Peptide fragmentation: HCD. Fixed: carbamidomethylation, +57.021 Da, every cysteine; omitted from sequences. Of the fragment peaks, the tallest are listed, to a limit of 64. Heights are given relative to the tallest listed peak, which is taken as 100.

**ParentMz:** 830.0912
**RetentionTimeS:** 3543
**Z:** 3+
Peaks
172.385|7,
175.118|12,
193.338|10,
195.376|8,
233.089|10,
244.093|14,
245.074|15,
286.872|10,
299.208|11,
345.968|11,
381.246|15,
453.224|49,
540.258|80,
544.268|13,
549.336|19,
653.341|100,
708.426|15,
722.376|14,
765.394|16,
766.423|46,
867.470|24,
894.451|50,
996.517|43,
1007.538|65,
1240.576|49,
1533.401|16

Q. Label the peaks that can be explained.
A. 175.118 (y1), 244.093 (int(QD)), 245.074 (int(DE)), 381.246 (int(PGLL)), 453.224 (y3), 540.258 (y4), 549.336 (b6), 653.341 (y5), 766.423 (y6), 867.470 (y7), 894.451 (b9), 996.517 (y8), 1007.538 (b10), 1240.576 (y10)

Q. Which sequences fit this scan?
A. PAPGLLSEELLQDEETLLSFMR
How sure: secure

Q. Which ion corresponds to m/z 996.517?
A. The ion y8 accounts for m/z 996.517: the last 8 residues (ETLLSFMR), charge 1+.